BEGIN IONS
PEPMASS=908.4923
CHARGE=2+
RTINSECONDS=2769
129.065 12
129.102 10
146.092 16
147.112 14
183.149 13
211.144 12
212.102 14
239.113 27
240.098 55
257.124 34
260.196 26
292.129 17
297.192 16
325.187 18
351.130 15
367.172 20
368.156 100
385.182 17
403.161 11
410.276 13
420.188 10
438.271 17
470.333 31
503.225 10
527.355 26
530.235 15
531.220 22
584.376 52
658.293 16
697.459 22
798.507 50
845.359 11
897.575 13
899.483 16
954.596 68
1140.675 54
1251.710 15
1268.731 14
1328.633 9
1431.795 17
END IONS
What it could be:
#1 QQQYQWGVTLGGPIIK: almost certain
Modified residues: none | Mass error: +1.2 ppm | Cleavages seen: 13 of 15 | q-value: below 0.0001 | Measured neutral mass: 1814.970 Da | Residues the ladder does not order: P13-I14
Explained peaks: y1-H2O 129.102 | y1 147.112 | int(PI-CO) 183.149 | int(PI) 211.144 | int(GGP) 212.102 | b2-H2O 239.113 | b2-NH3 240.098 | b2 257.124 | y2 260.196 | int(QY) 292.129 | int(LGGP) 325.187 | b3-H2O 367.172 | b3-NH3 368.156 | b3 385.182 | int(QQY) 420.188 | y4 470.333 | y5 527.355 | b4-H2O 530.235 | b4-NH3 531.220 | y6 584.376 | b5-H2O 658.293 | y7 697.459 | y8 798.507 | b6-NH3 845.359 | y9 897.575 | prec-H2O 2+ 899.483 | y10 954.596 | y11 1140.675 | y12-NH3 1251.710 | y12 1268.731 | b12-H2O 1328.633 | y13 1431.795

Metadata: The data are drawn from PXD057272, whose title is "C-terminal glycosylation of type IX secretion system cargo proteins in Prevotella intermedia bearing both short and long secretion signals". The sample is from Prevotella intermedia ATCC 25611 = DSM 20706. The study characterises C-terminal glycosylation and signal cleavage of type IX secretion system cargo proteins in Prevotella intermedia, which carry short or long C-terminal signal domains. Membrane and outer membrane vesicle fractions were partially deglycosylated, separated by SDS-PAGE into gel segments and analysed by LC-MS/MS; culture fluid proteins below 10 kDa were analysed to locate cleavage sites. Recorded for this sample: strain: ATCC 25611; medium: brain-heart infusion and tryptic soy broth with hemin, vitamin K and cysteine; time: 24 h growth. Digestion: trypsin. Recorded on Orbitrap Fusion Lumos.